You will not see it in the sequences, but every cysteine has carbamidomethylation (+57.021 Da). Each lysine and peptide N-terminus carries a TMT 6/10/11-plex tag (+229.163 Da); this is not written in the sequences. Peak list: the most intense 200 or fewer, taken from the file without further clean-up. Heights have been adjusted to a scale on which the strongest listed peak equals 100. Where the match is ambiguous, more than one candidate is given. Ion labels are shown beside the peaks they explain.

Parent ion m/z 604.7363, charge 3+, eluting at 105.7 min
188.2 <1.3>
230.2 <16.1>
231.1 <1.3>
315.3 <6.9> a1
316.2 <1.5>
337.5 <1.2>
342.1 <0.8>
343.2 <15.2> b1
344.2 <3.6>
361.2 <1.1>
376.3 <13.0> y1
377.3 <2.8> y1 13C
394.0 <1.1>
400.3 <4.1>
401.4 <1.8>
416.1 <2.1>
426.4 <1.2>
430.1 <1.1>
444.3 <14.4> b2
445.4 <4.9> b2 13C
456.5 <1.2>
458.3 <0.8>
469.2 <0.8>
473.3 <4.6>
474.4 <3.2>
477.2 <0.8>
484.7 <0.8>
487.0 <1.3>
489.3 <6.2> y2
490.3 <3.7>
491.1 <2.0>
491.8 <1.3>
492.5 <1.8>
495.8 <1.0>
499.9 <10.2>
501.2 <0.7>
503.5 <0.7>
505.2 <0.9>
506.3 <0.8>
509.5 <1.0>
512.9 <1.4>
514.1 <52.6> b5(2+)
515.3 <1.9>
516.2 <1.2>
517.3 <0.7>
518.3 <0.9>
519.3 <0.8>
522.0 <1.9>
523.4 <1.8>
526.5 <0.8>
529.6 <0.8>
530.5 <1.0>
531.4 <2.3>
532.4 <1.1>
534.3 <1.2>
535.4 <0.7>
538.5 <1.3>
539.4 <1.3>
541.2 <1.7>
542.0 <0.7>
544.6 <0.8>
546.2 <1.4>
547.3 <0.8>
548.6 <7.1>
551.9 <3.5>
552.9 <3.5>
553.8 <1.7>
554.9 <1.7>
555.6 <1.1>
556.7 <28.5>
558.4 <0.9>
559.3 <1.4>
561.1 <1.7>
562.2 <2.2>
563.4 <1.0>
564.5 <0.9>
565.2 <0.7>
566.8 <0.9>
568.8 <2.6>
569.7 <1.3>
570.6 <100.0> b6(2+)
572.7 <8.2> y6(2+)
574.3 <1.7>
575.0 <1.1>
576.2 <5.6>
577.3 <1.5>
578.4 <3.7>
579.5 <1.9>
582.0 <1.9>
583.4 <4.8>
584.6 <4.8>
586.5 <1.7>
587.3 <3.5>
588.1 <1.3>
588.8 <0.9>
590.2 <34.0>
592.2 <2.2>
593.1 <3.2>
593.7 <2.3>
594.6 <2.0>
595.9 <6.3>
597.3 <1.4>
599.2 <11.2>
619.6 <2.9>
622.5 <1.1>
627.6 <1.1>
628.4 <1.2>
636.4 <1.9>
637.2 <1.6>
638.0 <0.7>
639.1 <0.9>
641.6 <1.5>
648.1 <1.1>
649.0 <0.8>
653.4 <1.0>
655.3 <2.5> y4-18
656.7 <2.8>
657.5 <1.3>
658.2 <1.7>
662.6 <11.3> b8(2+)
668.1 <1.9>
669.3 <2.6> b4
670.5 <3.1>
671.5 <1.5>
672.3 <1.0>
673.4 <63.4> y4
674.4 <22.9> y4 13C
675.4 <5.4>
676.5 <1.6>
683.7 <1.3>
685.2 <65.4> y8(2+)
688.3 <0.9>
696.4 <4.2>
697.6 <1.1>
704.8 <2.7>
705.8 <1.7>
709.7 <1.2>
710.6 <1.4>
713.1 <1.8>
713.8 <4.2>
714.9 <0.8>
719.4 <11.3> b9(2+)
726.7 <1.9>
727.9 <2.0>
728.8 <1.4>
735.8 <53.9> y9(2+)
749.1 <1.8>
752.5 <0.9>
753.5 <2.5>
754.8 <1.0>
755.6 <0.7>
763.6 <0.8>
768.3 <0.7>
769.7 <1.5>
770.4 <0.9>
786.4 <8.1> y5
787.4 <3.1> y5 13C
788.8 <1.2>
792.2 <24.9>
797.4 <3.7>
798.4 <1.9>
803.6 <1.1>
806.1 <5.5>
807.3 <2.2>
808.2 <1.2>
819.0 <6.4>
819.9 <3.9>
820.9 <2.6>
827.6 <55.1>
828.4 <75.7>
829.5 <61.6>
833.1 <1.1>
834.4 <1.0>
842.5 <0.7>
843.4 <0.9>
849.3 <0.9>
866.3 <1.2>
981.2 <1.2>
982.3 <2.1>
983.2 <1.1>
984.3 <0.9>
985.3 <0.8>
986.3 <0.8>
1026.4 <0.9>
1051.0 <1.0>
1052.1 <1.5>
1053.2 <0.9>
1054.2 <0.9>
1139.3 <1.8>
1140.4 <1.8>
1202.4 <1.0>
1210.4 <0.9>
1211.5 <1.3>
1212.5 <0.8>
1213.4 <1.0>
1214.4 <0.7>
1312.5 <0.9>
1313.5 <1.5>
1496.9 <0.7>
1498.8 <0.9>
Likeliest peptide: ITPQKLPSLK
Certainty: confident
Mods: only the fixed ones
Error: +1.0 ppm
Intensity explained: 43%
Cleavages seen: 7 of 9
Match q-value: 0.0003
Protein: AP-3 complex subunit mu-1 (AP3M1, Q9Y2T2)
Position in protein: 346-355
Organism: Homo sapiens
Order not shown by the fragments: P3-Q4, P7-S8

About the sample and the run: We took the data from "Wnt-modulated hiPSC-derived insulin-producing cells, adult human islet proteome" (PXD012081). Organism(s): Homo sapiens. Recorded for this sample: run type: fraction series; material: hiPSC-derived pancreatic endocrine cells and adult pancreatic islets (mixed in TMT pool); extract: basic pH reversed-phase peptide fraction. Peptides were produced with trypsin as the protease. Recorded with CID fragmentation (instrument: Orbitrap Fusion). Expect fragment mass errors of up to 0.5 m/z.